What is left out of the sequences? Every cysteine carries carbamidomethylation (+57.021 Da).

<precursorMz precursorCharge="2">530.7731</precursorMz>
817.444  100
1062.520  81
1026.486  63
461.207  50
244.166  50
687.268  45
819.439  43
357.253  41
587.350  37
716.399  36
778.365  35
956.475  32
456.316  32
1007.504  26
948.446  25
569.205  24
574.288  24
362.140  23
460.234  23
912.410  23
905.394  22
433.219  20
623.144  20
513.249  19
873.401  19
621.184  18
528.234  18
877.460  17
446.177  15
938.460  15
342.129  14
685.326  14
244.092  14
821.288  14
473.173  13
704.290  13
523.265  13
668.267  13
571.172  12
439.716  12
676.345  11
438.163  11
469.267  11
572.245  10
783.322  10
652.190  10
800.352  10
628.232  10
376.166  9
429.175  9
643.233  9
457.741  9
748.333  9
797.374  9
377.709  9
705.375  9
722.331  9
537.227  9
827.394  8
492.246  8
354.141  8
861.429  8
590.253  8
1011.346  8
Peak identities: y_2 (244.166); y_3 (357.253); y_4 (456.316); y_5 (587.350); y_6 (716.399); y_7 (817.444); b_2 (244.092); b_6 (704.290); b_6-NH3 (687.268); b_7-NH3 (800.352); internal TEM (362.140); internal TEMV (461.207)
First choice: NETEMVIPK [99%]
Modifications: none; Elemental formula: C45H77N11O16S; Mass error: +4.3 ppm; Share of listed intensity explained: 33%; Bonds covered: 6 of 8; Source protein: Lipoprotein (SAMN05444388_106112, A0A1M5PZC4); Location: 197-205; Species: Flavobacterium johnsoniae

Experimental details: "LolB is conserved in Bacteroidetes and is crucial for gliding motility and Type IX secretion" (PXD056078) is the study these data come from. Sample origin: Flavobacterium johnsoniae. enzyme=trypsin. The measurements were made on timsTOF Pro.